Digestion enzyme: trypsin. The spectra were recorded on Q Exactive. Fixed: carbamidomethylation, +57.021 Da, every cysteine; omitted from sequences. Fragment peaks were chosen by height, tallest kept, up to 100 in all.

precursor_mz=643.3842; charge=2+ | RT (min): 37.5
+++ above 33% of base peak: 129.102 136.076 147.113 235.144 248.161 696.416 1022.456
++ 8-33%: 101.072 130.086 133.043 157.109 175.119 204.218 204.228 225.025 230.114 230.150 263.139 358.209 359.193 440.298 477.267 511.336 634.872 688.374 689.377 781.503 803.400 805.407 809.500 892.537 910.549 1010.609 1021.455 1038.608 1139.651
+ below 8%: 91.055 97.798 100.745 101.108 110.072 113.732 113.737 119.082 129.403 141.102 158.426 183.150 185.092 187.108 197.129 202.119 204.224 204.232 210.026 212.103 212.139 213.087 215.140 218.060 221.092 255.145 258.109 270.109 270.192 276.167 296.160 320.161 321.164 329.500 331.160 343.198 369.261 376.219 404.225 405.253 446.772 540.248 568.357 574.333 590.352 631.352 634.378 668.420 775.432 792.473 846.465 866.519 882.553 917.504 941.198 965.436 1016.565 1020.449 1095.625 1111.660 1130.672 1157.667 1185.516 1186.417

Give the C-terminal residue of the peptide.
K (lysine).

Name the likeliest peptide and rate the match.
RLVAAGQLTQTK
Chance of being right: 99%

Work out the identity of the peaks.
147.113 y_1
248.161 y_2
376.219 y_3
477.267 y_4
590.352 y_5
775.432 y_7
846.465 y_8
917.504 y_9
1016.565 y_10
270.192 b_2
369.261 b_3
440.298 b_4
511.336 b_5
568.357 b_6
696.416 b_7
809.500 b_8
405.253 b_8²⁺
910.549 b_9
1038.608 b_10
1139.651 b_11
129.102 y_1-H2O
130.086 y_1-NH3
230.150 y_2-H2O
358.209 y_3-H2O
359.193 y_3-NH3
276.167 b_6-NH3²⁺
792.473 b_8-NH3
892.537 b_9-H2O
446.772 b_9-H2O²⁺
668.420 a_7
781.503 a_8
882.553 a_9
1010.609 a_10
1111.660 a_11
634.378 p-H2O²⁺
634.872 p-NH3²⁺
331.160 int TQT
343.198 int QLT
101.072 Imm-Q
101.108 Imm-K

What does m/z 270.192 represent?
At m/z 270.192: b_2, corresponding to the first 2 residues (RL), charge 1+.

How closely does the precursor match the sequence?
The m/z should be 643.3830 in theory, so the error is +1.9 ppm.